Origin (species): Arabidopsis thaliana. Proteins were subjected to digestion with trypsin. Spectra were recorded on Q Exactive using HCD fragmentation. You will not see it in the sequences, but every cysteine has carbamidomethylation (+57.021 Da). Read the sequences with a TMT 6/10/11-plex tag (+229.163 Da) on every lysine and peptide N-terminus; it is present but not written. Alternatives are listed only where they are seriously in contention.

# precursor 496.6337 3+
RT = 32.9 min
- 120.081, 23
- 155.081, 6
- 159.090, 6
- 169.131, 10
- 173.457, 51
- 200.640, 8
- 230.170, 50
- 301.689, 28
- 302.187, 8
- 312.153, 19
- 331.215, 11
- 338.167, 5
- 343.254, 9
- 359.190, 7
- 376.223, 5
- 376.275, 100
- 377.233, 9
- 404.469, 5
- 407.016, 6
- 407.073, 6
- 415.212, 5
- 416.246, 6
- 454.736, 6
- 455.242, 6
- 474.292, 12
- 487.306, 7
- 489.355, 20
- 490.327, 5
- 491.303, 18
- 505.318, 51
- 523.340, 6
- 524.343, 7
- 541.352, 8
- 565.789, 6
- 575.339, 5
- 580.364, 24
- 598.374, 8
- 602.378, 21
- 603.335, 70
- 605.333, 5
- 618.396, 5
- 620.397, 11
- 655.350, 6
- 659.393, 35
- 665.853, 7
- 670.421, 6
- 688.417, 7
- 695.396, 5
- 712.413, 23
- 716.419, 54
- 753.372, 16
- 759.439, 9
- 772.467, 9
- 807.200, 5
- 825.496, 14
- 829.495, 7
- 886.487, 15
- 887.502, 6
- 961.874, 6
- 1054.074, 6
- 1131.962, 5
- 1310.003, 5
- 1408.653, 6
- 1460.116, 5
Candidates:
* LMELLGPEK | 99%
PTMs: only the fixed ones; Formula: C62[13C]8H120N12[15N]2O18S; Calculated monoisotopic mass: 1486.8835 Da; Precursor error: -2.8 ppm; Explained intensity: 49%; Cleavages seen: 8 of 8; Order not shown by the fragments: none
Ions assigned: 376.28: y1, 505.32: y2, 602.38: y3, 301.69: y3^2+, 659.39: y4, 772.47: y5, 343.25: b1, 474.29: b2, 603.34: b3, 716.42: b4, 829.50: b5, 487.31: y2-H2O, 575.34: a3, 155.08: internal GP, 230.17: tag ion